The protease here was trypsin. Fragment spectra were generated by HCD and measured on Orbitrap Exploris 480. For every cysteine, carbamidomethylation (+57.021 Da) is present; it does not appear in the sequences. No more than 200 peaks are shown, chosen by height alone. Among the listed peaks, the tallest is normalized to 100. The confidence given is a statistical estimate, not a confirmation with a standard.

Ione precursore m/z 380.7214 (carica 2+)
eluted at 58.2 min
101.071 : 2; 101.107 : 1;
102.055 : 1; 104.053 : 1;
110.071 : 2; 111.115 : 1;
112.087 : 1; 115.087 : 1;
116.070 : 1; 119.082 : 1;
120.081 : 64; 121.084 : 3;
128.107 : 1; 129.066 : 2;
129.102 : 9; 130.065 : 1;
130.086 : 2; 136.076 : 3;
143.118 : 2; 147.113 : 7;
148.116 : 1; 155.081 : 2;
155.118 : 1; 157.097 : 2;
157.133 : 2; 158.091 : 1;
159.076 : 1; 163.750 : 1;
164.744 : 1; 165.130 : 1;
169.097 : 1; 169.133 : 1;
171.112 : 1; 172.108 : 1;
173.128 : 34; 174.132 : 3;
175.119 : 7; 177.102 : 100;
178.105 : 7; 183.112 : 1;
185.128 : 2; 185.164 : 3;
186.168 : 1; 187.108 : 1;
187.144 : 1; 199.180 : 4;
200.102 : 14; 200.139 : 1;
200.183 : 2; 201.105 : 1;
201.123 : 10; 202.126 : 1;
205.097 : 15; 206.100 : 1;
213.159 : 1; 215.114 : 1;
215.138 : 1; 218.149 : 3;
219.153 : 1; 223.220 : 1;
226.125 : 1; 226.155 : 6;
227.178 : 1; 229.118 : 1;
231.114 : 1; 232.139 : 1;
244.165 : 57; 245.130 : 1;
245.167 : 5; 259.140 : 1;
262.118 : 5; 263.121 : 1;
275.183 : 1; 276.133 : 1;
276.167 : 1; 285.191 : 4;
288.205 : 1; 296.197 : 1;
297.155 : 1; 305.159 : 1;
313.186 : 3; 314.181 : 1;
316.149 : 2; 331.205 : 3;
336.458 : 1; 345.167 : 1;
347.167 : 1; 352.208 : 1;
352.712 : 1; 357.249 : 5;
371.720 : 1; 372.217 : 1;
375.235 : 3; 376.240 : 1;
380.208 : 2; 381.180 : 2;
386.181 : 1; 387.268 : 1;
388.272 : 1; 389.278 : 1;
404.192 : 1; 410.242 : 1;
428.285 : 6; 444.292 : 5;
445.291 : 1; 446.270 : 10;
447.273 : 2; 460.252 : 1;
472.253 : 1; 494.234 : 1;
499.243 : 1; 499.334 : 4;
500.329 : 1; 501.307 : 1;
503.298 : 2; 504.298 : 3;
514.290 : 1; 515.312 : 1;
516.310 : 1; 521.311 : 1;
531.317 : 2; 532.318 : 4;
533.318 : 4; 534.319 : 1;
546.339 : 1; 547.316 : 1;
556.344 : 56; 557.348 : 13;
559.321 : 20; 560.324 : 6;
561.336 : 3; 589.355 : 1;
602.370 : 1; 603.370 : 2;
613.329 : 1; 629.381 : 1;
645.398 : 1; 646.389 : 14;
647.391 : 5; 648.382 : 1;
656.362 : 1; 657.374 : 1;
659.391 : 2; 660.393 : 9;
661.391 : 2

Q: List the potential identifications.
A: GFGAALPK, 0.99

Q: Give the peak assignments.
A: 101.071 internal-GA-CO, 101.107 Imm-K, 120.081 Imm-F, 121.084 Imm-F isotope, 129.066 internal-GA, 129.102 y1-H2O, 130.086 y1-NH3, 147.113 y1, 148.116 y1 isotope, 157.133 internal-AL-CO, 177.102 a2, 178.105 a2 isotope, 185.128 internal-AL, 200.102 internal-GAA, 201.105 internal-GAA isotope, 205.097 b2, 206.100 b2 isotope, 226.155 y2-H2O, 244.165 y2, 245.167 y2 isotope, 262.118 b3, 263.121 b3 isotope, 276.133 internal-FGA, 313.186 internal-GAAL, 352.208 y7 2+, 352.712 y7 2+ isotope, 357.249 y3, 386.181 b5-H2O, 404.192 b5, 428.285 y4, 556.344 y6, 557.348 y6 isotope

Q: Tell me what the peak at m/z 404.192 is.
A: The annotation at m/z 404.192 is b5, which stands for the first 5 residues (GFGAA), charge 1+.

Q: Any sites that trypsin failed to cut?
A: There are none.